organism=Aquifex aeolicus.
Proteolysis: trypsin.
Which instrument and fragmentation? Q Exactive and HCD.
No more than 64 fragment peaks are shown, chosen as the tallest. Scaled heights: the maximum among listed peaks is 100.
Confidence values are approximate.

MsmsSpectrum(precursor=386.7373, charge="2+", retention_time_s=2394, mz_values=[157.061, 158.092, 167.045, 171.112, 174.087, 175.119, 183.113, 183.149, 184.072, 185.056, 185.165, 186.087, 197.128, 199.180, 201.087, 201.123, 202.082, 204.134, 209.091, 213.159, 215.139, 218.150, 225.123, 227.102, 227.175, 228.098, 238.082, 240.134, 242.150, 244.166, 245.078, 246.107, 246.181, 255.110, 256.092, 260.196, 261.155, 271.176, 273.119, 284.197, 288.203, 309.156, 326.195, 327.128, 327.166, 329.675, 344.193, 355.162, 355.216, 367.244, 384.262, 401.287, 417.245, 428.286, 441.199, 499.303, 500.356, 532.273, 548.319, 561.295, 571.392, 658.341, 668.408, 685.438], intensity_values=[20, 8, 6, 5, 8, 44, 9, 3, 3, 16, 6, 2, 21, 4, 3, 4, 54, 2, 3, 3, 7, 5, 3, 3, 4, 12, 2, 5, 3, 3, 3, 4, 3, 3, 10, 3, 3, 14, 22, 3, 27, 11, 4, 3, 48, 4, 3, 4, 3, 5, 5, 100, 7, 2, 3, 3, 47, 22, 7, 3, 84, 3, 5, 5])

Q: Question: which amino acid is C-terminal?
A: Arginine, i.e. R.

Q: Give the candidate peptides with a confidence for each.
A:
1. SNAVILR (prob. 0.99)

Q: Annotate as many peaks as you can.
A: 158.092 [y1-NH3], 171.112 [int AV], 174.087 [a2], 175.119 [y1], 184.072 [b2-H2O], 185.056 [b2-NH3], 185.165 [int VI-CO], 186.087 [int NA], 199.180 [int IL-CO], 202.082 [b2], 213.159 [int VI], 227.175 [int IL], 255.110 [b3-H2O], 256.092 [b3-NH3], 271.176 [y2-NH3], 273.119 [b3], 284.197 [int AVI], 288.203 [y2], 355.162 [b4-NH3], 384.262 [y3-NH3], 401.287 [y3], 500.356 [y4], 571.392 [y5], 668.408 [y6-NH3], 685.438 [y6]

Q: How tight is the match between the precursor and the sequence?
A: Calculation gives m/z 386.7374, hence an error of -0.3 ppm.

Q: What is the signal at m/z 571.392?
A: The ion y5 gives the peak at m/z 571.392; it corresponds to the last 5 residues (AVILR), charge 1+.

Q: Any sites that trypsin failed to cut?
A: There are none.